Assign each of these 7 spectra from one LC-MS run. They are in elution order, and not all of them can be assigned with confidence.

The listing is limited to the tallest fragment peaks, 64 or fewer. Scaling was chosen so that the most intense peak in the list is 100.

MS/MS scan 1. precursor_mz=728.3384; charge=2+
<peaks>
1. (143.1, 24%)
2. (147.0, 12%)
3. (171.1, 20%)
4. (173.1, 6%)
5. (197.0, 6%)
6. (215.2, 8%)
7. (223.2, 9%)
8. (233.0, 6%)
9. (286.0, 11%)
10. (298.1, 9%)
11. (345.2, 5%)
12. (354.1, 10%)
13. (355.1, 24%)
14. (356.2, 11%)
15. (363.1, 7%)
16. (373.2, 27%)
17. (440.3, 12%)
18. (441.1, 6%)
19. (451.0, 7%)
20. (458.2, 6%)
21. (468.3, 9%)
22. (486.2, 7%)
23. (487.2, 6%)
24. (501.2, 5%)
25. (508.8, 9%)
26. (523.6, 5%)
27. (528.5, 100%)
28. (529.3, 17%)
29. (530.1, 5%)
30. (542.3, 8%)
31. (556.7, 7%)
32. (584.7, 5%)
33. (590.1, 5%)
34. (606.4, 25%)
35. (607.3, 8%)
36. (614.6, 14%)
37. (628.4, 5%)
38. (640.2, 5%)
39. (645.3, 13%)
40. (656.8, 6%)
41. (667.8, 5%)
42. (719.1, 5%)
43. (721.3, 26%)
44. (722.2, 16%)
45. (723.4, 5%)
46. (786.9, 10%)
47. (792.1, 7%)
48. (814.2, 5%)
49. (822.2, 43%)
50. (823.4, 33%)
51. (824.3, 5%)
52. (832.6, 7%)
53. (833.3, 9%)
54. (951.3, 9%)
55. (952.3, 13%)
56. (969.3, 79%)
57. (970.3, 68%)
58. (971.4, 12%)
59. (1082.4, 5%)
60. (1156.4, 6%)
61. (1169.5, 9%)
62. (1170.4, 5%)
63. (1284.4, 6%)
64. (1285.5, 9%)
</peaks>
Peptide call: GIDSIFTDGADSEK as its M+1 isotope - 0.99
Intensity explained: 42%
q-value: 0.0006
Neutral mass: 1454.662 Da (M+1 peak)
Annotated peaks: a2 = 143.1 | y1 = 147.0 | b2 = 171.1 | b3 = 286.0 | b4-H2O = 355.1 | y3 = 363.1 | b4 = 373.2 | a5 = 458.2 | b5-H2O = 468.3 | b5 = 486.2 | y6 = 606.4 | y6 iso1 = 607.3 | y7 = 721.3 | y8 = 822.2 | y9-H2O = 951.3 | y9-NH3 = 952.3 | y9 = 969.3 | y10 = 1082.4 | y11 = 1169.5 | y11 iso1 = 1170.4 | y12 = 1284.4

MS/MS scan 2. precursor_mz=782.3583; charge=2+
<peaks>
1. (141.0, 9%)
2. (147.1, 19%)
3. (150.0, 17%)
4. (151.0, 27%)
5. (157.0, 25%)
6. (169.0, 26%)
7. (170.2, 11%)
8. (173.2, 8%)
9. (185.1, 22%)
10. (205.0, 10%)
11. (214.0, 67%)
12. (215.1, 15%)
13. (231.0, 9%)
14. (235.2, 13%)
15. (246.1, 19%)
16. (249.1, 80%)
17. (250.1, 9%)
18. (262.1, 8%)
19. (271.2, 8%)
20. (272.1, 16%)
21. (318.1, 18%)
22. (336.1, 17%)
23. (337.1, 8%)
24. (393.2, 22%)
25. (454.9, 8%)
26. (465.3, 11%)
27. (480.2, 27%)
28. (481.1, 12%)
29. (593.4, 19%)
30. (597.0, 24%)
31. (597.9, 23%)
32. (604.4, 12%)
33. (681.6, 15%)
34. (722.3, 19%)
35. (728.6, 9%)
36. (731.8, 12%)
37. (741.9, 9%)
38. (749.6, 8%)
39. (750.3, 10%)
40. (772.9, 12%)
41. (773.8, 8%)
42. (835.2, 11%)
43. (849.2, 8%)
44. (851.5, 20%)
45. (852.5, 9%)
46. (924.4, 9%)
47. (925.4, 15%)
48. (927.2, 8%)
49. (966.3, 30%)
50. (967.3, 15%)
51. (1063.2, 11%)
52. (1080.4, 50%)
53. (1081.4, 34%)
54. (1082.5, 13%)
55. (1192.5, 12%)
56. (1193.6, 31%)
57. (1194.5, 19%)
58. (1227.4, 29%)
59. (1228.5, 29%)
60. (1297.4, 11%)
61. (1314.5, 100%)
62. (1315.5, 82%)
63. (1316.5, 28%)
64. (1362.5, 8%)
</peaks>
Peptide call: TM[Oxidation]SFNDEELSFVK as its M+1 isotope - 0.99
Intensity explained: 52%
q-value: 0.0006
Neutral mass: 1562.702 Da (M+1 peak)
Annotated peaks: y1 = 147.1 | b2-H2O = 231.0 | y2 = 246.1 | b2 = 249.1 | b3-H2O = 318.1 | b3 = 336.1 | y3 = 393.2 | b4-H2O = 465.3 | y4 = 480.2 | y5 = 593.4 | b5 = 597.0 | y6 = 722.3 | p-H2O²⁺ = 772.9 | y7 = 851.5 | y7 iso1 = 852.5 | y8 = 966.3 | y8 iso1 = 967.3 | y9 = 1080.4 | y9 iso1 = 1081.4 | y10 = 1227.4 | y11-NH3 = 1297.4 | y11 = 1314.5 | y11 iso1 = 1315.5

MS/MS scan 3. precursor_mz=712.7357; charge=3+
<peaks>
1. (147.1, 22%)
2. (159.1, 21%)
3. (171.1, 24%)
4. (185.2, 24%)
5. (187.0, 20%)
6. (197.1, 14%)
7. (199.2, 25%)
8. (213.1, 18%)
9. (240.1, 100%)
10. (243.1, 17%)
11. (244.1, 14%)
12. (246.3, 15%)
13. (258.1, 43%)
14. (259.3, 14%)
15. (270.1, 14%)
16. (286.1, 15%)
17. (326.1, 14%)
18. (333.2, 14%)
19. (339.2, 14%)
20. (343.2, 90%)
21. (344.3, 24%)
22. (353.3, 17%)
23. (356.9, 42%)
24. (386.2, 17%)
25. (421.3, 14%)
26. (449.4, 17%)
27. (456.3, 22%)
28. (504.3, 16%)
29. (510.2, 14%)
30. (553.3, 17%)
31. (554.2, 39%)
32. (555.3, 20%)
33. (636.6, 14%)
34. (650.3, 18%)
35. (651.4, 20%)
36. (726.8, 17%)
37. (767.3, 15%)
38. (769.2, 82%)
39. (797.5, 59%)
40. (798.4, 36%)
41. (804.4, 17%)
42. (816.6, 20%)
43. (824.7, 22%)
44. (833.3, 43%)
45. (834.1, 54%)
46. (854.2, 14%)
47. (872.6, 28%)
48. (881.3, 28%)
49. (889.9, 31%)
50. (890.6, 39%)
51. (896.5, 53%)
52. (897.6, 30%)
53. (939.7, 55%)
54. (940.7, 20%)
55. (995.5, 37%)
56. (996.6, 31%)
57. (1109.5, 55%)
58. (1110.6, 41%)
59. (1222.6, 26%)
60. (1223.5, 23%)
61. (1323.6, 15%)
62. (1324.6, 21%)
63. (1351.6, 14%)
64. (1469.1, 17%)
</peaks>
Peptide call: ASVVLEGEQLNVVFGHIPVK as its M+1 isotope - 0.99
Intensity explained: 52%
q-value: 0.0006
Neutral mass: 2135.185 Da (M+1 peak)
Annotated peaks: y1 = 147.1 | b2 = 159.1 | b3-H2O = 240.1 | y2 = 246.3 | b3 = 258.1 | y3-NH3 or y6²⁺ = 326.1 | b4-H2O = 339.2 | y3 = 343.2 | y4 = 456.3 | y6 = 650.3 | b8-H2O = 767.3 | y14²⁺ = 769.2 | y7 = 797.5 | y7 iso1 = 798.4 | y15²⁺ = 833.3 | y16²⁺ = 889.9 | y8 = 896.5 | y8 iso1 = 897.6 | y17²⁺ = 939.7 | y9 = 995.5 | y10 = 1109.5 | y10 iso1 = 1110.6 | y11 or b12-NH3 = 1222.6

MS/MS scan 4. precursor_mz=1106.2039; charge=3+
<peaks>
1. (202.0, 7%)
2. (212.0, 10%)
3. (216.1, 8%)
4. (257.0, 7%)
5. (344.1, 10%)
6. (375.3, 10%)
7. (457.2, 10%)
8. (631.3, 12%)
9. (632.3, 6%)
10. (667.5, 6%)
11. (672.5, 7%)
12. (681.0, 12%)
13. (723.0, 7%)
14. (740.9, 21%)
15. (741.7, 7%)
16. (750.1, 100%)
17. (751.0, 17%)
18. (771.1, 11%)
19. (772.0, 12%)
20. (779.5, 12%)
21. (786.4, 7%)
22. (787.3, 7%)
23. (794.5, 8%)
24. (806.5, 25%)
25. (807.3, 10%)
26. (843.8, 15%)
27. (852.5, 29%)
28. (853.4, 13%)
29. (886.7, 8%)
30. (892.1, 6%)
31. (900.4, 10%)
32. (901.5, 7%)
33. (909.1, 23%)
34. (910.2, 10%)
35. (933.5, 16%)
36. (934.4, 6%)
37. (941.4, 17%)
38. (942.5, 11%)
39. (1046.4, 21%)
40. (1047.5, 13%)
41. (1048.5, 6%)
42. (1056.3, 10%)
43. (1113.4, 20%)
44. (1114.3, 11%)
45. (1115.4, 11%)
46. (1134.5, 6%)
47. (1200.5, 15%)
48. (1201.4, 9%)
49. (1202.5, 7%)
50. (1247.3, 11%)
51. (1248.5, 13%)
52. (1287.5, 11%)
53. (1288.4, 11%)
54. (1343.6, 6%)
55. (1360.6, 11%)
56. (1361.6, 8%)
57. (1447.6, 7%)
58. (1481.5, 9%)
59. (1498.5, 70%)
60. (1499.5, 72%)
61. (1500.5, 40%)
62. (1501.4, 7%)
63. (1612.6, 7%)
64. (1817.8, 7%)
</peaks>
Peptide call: KIDINSDFISNLSQQLPNSSGDFYQQAER as its M+2 isotope - 0.95
Intensity explained: 66%
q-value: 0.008
Neutral mass: 3315.590 Da (M+2 peak)
Annotated peaks: y3 = 375.3 | y5 = 631.3 | y5 iso1 = 632.3 | b12²⁺ = 681.0 | y13²⁺ = 750.1 | b14-H2O²⁺ = 779.5 | b7 = 786.4 | y6 = 794.5 | y14²⁺ = 806.5 | b15-NH3²⁺ or b15-H2O²⁺ = 843.8 | b15²⁺ = 852.5 | b16-NH3²⁺ or b16-H2O²⁺ = 900.4 | b16²⁺ = 909.1 | b8 = 933.5 | y7 = 941.4 | y7 iso1 = 942.5 | b9 = 1046.4 | b9 iso1 = 1047.5 | y8 = 1056.3 | y9 = 1113.4 | y9 iso1 = 1114.3 | y10 = 1200.5 | y10 iso1 = 1201.4 | b11 = 1247.3 | y11 = 1287.5 | b12-NH3 = 1343.6 | b12 = 1360.6 | b12 iso1 = 1361.6 | b13 = 1447.6 | y13-NH3 = 1481.5 | y13 = 1498.5 | y13 iso1 = 1499.5

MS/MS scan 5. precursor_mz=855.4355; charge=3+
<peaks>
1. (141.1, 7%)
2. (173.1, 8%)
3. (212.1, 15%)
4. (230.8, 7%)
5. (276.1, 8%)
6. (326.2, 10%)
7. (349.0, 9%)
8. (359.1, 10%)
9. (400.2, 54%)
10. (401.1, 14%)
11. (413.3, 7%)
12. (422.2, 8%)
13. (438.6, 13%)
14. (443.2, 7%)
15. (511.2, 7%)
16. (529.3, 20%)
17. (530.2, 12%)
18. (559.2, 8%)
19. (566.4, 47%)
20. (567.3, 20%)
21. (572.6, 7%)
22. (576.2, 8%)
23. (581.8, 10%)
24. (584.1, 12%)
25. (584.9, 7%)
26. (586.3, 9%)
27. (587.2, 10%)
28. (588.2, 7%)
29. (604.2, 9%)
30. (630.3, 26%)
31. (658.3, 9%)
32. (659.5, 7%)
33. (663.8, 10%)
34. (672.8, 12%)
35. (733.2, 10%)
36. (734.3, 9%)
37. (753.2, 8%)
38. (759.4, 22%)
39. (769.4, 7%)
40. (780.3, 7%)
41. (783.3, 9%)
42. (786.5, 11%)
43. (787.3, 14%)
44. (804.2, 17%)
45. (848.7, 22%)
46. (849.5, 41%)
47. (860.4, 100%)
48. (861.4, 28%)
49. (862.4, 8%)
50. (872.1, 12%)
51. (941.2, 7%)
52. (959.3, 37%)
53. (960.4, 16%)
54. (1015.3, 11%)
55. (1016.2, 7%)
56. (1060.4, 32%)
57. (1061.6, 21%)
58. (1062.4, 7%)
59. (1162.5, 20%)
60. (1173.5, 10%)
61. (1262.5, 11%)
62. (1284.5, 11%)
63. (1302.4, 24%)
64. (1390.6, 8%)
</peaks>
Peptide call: GTAFQVEAPNFVELTVTETEPGVK as its M+1 isotope - 0.99
Intensity explained: 62%
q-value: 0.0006
Neutral mass: 2563.285 Da (M+1 peak)
Annotated peaks: b2-H2O = 141.1 | b3-H2O = 212.1 | b4-H2O = 359.1 | y4 = 400.2 | y4 iso1 = 401.1 | y5-H2O = 511.2 | y5 = 529.3 | a6 = 576.2 | b6-H2O = 586.3 | b6-NH3 or y11²⁺ = 587.2 | b6 = 604.2 | y6 = 630.3 | b7 = 733.2 | y7 = 759.4 | b8-NH3 = 787.3 | b8 = 804.2 | p-H2O³⁺ = 849.5 | y8 = 860.4 | y8 iso1 = 861.4 | y9 = 959.3 | y9 iso1 = 960.4 | b10 = 1015.3 | b10 iso1 = 1016.2 | y10 = 1060.4 | y10 iso1 = 1061.6 | b11 = 1162.5 | y11 = 1173.5 | y12 = 1302.4 | b13 = 1390.6

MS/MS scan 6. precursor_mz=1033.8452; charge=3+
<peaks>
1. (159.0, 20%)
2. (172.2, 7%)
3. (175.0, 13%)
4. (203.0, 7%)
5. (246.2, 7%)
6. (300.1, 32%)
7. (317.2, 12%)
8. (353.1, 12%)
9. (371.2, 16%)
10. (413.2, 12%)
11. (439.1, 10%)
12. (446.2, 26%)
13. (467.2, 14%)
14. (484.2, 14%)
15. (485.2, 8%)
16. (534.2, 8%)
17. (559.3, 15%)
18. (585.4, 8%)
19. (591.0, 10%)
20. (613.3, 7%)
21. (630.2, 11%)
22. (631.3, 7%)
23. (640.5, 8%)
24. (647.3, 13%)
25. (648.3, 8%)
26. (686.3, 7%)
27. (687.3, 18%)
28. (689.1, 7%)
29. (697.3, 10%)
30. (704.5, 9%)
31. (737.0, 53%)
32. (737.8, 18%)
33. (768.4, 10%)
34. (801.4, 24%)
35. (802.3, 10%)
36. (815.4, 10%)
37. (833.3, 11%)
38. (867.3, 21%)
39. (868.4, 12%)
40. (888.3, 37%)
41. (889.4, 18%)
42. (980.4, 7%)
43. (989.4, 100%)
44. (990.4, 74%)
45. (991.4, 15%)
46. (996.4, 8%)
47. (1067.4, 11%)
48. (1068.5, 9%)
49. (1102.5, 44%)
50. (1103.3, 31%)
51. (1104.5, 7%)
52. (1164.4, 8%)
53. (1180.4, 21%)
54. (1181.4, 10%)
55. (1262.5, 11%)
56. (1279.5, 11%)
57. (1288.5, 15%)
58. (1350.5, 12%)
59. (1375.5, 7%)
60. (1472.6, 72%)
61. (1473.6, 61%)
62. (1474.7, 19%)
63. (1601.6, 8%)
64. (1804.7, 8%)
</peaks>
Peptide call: GNQIAYGEYALVAM[Oxidation]EPSWITSNQIEAAR as its M+1 isotope - 0.90
Intensity explained: 77%
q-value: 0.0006
Neutral mass: 3098.514 Da (M+1 peak)
Annotated peaks: Imm-W = 159.0 | b2 = 172.2 | y1 = 175.0 | y2 = 246.2 | b3 = 300.1 | y3 = 317.2 | b4 = 413.2 | y4 = 446.2 | b5-NH3 = 467.2 | b5 = 484.2 | b10²⁺ = 534.2 | y5 = 559.3 | b6-NH3 = 630.2 | b6 = 647.3 | b7-H2O = 686.3 | y6 = 687.3 | y13²⁺ = 737.0 | y7 = 801.4 | y7 iso1 = 802.3 | b8 = 833.3 | y8 = 888.3 | y8 iso1 = 889.4 | y9 = 989.4 | y9 iso1 = 990.4 | b9 = 996.4 | b10 = 1067.4 | b10 iso1 = 1068.5 | y10 = 1102.5 | y10 iso1 = 1103.3 | b11 = 1180.4 | b11 iso1 = 1181.4 | b12-NH3 = 1262.5 | b12 = 1279.5 | y11 = 1288.5 | b13 = 1350.5 | y12 = 1375.5 | y13 = 1472.6 | y13 iso1 = 1473.6 | y14 = 1601.6

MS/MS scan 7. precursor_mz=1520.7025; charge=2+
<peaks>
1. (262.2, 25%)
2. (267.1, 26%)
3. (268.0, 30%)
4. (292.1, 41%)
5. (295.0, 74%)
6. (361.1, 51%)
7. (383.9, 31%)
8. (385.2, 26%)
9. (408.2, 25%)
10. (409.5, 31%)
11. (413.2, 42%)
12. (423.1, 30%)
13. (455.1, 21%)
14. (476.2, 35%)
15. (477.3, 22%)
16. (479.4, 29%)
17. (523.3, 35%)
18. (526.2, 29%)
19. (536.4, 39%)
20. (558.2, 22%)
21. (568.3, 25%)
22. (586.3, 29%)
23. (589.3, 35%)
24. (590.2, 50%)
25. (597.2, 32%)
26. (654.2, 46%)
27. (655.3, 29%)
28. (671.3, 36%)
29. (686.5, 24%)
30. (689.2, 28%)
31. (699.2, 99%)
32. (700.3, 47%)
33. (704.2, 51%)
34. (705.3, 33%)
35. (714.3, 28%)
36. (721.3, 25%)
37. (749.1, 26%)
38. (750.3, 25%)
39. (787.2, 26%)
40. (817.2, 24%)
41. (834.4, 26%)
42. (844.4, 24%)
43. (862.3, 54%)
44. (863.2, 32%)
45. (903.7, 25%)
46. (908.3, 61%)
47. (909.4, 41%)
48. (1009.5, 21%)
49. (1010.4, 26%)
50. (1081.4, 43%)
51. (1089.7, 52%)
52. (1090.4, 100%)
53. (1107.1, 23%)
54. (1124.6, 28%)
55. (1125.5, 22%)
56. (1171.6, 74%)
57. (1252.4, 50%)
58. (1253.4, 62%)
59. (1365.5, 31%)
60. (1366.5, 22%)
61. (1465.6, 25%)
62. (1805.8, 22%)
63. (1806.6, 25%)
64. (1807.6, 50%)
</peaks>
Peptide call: MYLAGYYPTSSPEDVIENTGFDIDVSR as its M+1 isotope - 0.60; MYLAGYYPTSSPEDVIEN[Deamidated]TGFDIDVSR - 0.40
Neutral mass: 3039.390 Da (M+1 peak)
Annotated peaks (best match): y2 = 262.2 | a2 = 267.1 | b2 = 295.0 | y3 = 361.1 | b3 = 408.2 | y4 = 476.2 | b5 = 536.4 | y5 = 589.3 | b6 = 699.2 | b6 iso1 = 700.3 | y6 = 704.2 | a7 or y7-NH3 = 834.4 | b7-H2O = 844.4 | b7 = 862.3 | b7 iso1 = 863.2 | y8 = 908.3 | y8 iso1 = 909.4 | y9 = 1009.5 | y20²⁺ = 1089.7 | y11 = 1252.4 | y12 = 1365.5 | y12 iso1 = 1366.5 | y16 = 1805.8 | y16 iso1 = 1806.6

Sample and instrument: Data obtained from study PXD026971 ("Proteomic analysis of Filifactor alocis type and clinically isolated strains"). Taxonomy: Filifactor alocis. The study compares the whole proteomes of a Filifactor alocis reference strain and nine clinical oral isolates by label-free quantification, in triplicate cultures per strain. Strains carrying the RTX toxin gene ftxA are compared with strains lacking it. The sample: material: cells; medium: fastidious anaerobe agar; time: 3 days; extract: tryptic digest (PreOmics iST). Proteins were digested with trypsin. Instrument used: Orbitrap Fusion. Fragmentation used: HCD. Fragment tolerance: 0.5 m/z.